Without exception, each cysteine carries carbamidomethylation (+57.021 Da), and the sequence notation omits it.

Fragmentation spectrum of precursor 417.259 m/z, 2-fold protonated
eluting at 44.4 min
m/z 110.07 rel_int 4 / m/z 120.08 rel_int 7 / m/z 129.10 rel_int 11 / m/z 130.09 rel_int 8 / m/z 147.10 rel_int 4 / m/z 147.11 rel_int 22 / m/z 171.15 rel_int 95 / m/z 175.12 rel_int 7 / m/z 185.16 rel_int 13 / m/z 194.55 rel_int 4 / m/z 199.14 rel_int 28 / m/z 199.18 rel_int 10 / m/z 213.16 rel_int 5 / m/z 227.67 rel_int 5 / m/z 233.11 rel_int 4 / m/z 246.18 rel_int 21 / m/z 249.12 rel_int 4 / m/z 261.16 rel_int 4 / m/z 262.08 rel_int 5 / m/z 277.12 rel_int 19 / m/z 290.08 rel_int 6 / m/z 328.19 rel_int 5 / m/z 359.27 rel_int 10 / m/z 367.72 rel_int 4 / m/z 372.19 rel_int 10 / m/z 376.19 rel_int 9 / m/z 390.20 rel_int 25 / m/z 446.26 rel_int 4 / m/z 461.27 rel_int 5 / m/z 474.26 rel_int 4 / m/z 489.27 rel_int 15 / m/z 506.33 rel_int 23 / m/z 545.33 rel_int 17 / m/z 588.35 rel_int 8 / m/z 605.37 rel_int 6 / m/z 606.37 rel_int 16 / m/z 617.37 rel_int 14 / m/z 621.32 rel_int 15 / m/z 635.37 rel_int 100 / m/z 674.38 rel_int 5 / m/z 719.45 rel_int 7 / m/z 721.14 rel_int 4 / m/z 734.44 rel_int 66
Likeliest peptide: VVEFLVK (confidence 99%)
Molecular formula: C41H68N8O10; Intensity explained: 78%; Bonds covered: 6 of 6; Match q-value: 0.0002; Neutral mass: 832.503 Da
Ion assignments: 147.11 = y1, 246.18 = y2, 359.27 = y3, 506.33 = y4, 635.37 = y5, 734.44 = y6, 367.72 = y6²⁺, 199.14 = b2, 328.19 = b3, 129.10 = y1-H2O, 130.09 = y1-NH3, 617.37 = y5-H2O, 171.15 = a2, 185.16 = int. LV-CO, 213.16 = int. LV, 249.12 = int. EF-CO, 261.16 = int. FL, 277.12 = int. EF, 372.19 = int. EFL-H2O, 390.20 = int. EFL, 489.27 = int. VEFL, 120.08 = imm. F

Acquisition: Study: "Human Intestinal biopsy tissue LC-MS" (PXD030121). In terms of species, the sample is from Homo sapiens. Conditions of this sample: material: colon biopsy tissue; clinical group: severe ulcerative colitis; treatment: none (no infliximab history). The proteins underwent trypsin digestion. Mass spectrometer: Orbitrap Exploris 480. Fragmentation method: HCD.